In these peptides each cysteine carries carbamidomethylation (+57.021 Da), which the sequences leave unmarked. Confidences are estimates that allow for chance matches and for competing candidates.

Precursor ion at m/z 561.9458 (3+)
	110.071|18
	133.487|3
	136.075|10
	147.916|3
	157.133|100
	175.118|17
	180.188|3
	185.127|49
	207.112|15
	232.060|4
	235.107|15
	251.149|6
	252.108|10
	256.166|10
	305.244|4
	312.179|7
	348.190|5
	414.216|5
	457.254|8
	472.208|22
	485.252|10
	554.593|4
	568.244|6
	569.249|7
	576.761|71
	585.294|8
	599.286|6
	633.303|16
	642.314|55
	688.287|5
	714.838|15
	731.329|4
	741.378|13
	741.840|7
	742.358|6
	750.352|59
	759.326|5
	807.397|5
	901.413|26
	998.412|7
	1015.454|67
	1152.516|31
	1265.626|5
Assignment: ALAYIHNCVGICHR
Certainty: near certain, 99%
Modified residues: only the fixed ones; Formula: C72H114N24O19S2; Calculated monoisotopic mass: 1682.8134 Da; Precursor mass error: +1.3 ppm; Matched intensity: 89%; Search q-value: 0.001; Taxon: Oryza sativa; Neutral mass: 1682.816 Da
Peak annotations:
175.118 → y1+
312.179 → y2+
472.208 → y3+
585.294 → y4+
642.314 → y5+
741.378 → y6+
901.413 → y7+
1015.454 → y8+
1152.516 → y9+
576.761 → y9++
633.303 → y10++
714.838 → y11++
750.352 → y12++
185.127 → b2+
256.166 → b3+
568.244 → y9-NH3++
741.840 → y12-NH3++
157.133 → a2+
207.112 → int. AY-CO
235.107 → int. AY
251.149 → int. IH
252.108 → int. HN
348.190 → int. LAY
414.216 → int. YIH
485.252 → int. AYIH
110.071 → Imm-H
136.075 → Imm-Y

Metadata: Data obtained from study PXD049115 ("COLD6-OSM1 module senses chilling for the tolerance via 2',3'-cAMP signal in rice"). Sample from Oryza sativa. Sample details: material: seedling; genotype: COLD6ind-GFP transgenic; treatment: chilling 4 °C; time: 1 h chilling, three-leaf stage; extract: anti-GFP co-immunoprecipitation. Digestion protease: trypsin. Acquisition: HCD on Orbitrap Fusion Lumos.